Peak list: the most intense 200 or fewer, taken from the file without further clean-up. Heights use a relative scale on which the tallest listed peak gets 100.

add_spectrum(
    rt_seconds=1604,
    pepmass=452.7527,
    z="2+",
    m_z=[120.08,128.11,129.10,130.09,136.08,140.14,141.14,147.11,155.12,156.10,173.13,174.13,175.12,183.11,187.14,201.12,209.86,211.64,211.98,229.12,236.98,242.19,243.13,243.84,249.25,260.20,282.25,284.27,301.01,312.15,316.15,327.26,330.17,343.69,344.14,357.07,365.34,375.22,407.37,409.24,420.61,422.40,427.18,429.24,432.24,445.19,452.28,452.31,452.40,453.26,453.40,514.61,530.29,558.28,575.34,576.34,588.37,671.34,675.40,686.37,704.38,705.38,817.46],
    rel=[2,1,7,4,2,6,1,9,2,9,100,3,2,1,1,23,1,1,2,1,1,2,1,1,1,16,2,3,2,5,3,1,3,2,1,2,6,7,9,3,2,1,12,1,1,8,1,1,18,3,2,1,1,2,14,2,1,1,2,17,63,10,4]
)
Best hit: SLEK[Lactyl]DLK
Chance of being right: 0.75
Peak labels: a2 = 173.13, y5 = 704.38, b2 = 201.12, y5-H2O = 686.37, y2 = 260.20, y4 = 575.34, int(EK[Lactyl]D-H2O) = 427.18, y5 13C = 705.38, y1 = 147.11, int(EK[Lactyl]D) = 445.19, y1-H2O = 129.10, y3 = 375.22, b3-H2O = 312.15, y1-NH3 = 130.09, y6 = 817.46, y6²⁺ = 409.24, int(K[Lactyl]D) = 316.15, a2 13C = 174.13, b3 = 330.17, int(LEK[Lactyl]D) = 558.28, y5-H2O²⁺ = 343.69, y4 13C = 576.34, y2-H2O = 242.19, b2-H2O = 183.11, int(K[Lactyl]DL) = 429.24, b4 = 530.29, int(LE) = 243.13, int(DL) = 229.12

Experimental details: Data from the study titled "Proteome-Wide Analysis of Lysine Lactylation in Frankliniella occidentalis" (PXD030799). Species sampled: Frankliniella sp. BIOUG14947-G11. Survey of lysine lactylation across the proteome of the western flower thrips, a vector of plant viruses. Whole thrips proteins were digested and lactylated peptides were enriched with an anti-lactyllysine antibody; there are no experimental groups. Recorded for this sample: material: whole insect; extract: anti-lactyllysine immunoaffinity enrichment. Proteins were cut into peptides with trypsin. Spectra from Q Exactive HF, fragmentation method HCD.